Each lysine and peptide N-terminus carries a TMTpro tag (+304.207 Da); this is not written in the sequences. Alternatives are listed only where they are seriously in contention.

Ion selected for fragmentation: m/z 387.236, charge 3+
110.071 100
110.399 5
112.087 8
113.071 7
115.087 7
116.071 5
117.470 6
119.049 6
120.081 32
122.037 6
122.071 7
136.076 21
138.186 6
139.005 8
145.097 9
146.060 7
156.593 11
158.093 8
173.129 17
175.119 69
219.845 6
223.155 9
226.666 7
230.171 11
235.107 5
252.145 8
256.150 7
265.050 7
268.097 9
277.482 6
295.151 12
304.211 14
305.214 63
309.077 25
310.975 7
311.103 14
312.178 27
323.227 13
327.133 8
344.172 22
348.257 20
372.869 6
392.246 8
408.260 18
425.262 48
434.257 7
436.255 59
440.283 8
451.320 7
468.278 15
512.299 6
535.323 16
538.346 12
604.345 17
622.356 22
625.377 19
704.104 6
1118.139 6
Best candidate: MVSIIHR
How sure: 99%
Molecular formula: C45[13C]7H91N13[15N]2O12S | Calculated monoisotopic mass: 1158.6868 Da | Intensity explained: 55% | Bonds covered: 6 of 6 | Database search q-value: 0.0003 | Observed mass: 1158.686 Da
Labelled peaks:
* 175.119 = y1
* 312.178 = y2
* 156.593 = y2++
* 425.262 = y3
* 538.346 = y4
* 625.377 = y5
* 436.255 = b1
* 535.323 = b2
* 622.356 = b3
* 158.093 = y1-NH3
* 295.151 = y2-NH3
* 604.345 = b3-H2O
* 408.260 = a1
* 110.071 = immonium H
* 112.087 = immonium R-NH3
* 305.214 = intact tag

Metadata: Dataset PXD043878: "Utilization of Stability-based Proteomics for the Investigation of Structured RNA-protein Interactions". Sample species: Homo sapiens. The sample: strain: LNCaP; material: nuclear lysate. Digestion: trypsin. Run on Orbitrap Exploris 480, fragmented with HCD.